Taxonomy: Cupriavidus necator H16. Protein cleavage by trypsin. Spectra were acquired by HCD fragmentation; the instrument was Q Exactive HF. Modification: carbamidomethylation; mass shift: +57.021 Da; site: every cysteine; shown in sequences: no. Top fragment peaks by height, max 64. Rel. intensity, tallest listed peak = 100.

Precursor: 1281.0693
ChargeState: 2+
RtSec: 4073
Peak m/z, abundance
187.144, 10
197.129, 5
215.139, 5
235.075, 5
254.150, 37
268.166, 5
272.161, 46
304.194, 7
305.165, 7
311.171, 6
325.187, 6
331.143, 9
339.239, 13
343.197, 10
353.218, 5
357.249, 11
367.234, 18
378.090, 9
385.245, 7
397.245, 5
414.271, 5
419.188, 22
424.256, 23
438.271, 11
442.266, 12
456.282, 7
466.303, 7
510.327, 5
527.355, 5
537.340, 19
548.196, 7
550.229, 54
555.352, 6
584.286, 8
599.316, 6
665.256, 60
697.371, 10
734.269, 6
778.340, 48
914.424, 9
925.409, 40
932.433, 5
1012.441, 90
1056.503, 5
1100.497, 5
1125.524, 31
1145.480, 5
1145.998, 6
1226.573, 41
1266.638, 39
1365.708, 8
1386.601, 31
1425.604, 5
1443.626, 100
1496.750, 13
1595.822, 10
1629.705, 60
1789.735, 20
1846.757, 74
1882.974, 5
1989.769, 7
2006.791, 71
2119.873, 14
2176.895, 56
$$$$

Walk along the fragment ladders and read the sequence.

The 2+ precursor ion, m/z 1281.0693, has neutral mass 2560.124 Da.

y fragments, read from the C-terminus, starting with one water and one proton (19.018):
y ion 419.188: +400.170 = an unresolved gap
y ion 550.229: +131.041 = M
y ion 665.256: +115.027 = D
y ion 778.340: +113.084 = L/I
y ion 925.409: +147.069 = F
y ion 1012.441: +87.032 = S
y ion 1125.524: +113.083 = L/I
y ion 1226.573: +101.049 = T
y ion 1386.601: +160.028 = C(+57.02)
y ion 1443.626: +57.025 = G
y ion 1629.705: +186.079 = W
y ion 1789.735: +160.030 = C(+57.02)
y ion 1846.757: +57.022 = G
y ion 2006.791: +160.034 = C(+57.02)
y ion 2119.873: +113.082 = L/I
y ion 2176.895: +57.022 = G
From the last y ion to the whole peptide (MH+): 384.24 = an unresolved gap

Reading from the N-terminal end, the b series starts at a proton (1.007):
b ion 272.161: +271.154 = an unresolved gap
b ion 385.245: +113.084 = L/I
b ion 442.266: +57.021 = G
b ion 555.352: +113.086 = L/I
b ion 932.433: +377.081 = an unresolved gap

Reading, N- to C-terminus: <271.154>LGLCGCWGCTLSFLDM<400.170> (unresolved stretches are given as masses). L = Leu or Ile.

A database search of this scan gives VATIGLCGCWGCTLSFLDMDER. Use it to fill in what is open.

The gap of 271.154 is VAT, calculated 271.153.
The gap of 400.170 is DER, calculated 400.171.
Its calculated mass is 2560.122 Da, and the precursor gives 2560.124.

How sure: secure, 99%
Matched peaks:
| m/z | ion |
|---|---|
| 187.144 | int. TI-CO |
| 197.129 | int. TI-H2O |
| 215.139 | int. TI |
| 254.150 | b3-H2O |
| 272.161 | b3 |
| 331.143 | int. GLC |
| 343.197 | int. ATIG |
| 357.249 | a4 |
| 367.234 | b4-H2O |
| 378.090 | int. CGC |
| 385.245 | b4 |
| 414.271 | a5 |
| 419.188 | y3 |
| 424.256 | b5-H2O |
| 442.266 | b5 |
| 527.355 | a6 |
| 537.340 | b6-H2O |
| 550.229 | y4 |
| 555.352 | b6 |
| 665.256 | y5 |
| 697.371 | b7-H2O |
| 778.340 | y6 |
| 914.424 | b9-H2O |
| 925.409 | y7 |
| 932.433 | b9 |
| 1012.441 | y8 |
| 1100.497 | b10-H2O |
| 1125.524 | y9 |
| 1226.573 | y10 |
| 1386.601 | y11 |
| 1425.604 | y12-H2O |
| 1443.626 | y12 |
| 1629.705 | y13 |
| 1789.735 | y14 |
| 1846.757 | y15 |
| 1989.769 | y16-NH3 |
| 2006.791 | y16 |
| 2119.873 | y17 |
| 2176.895 | y18 |